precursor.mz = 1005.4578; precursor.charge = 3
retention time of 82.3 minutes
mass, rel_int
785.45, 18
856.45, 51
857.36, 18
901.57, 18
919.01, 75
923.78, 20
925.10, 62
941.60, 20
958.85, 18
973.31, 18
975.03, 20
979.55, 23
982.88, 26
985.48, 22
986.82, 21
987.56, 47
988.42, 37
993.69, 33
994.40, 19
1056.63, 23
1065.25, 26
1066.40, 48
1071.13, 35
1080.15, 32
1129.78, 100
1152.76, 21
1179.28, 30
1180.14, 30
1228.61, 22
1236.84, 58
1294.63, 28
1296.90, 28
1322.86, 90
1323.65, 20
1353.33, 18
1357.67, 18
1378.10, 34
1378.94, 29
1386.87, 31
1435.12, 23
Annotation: {"y(7)": 785.45, "y(8)": 856.45, "y(10)": 1056.63, "y(12)": 1228.61, "y(13)": 1357.67, "y(26)+++": 986.82, "b(19)++": 1080.15, "b(24)++": 1296.90, "b(25)++": 1353.33, "b(26)++": 1435.12, "b(19)-H2O++": 1071.13, "y(8) isotope": 857.36}
Peptide candidates:
1) GM[Oxidation]TEEKDYDWTVSVEDGTVAFGSALYK | high
Formula: C133H196N30O48S
Error: -0.8 ppm
Matched intensity: 23%
Cleavages seen: 9 of 26
Precursor neutral mass: 3013.352 Da

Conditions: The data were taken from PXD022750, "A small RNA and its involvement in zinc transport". Species: Haloferax volcanii. Sample conditions: strain: H66; genotype: wild type; material: cells; extract: cytosolic fraction; medium: Hv-Ca medium with uracil; time: exponential phase (OD650 0.6-0.74). Digest: trypsin. Acquisition details: instrument LTQ Orbitrap Velos, fragmentation CID. MS2 resolution: low (0.5 m/z tolerance).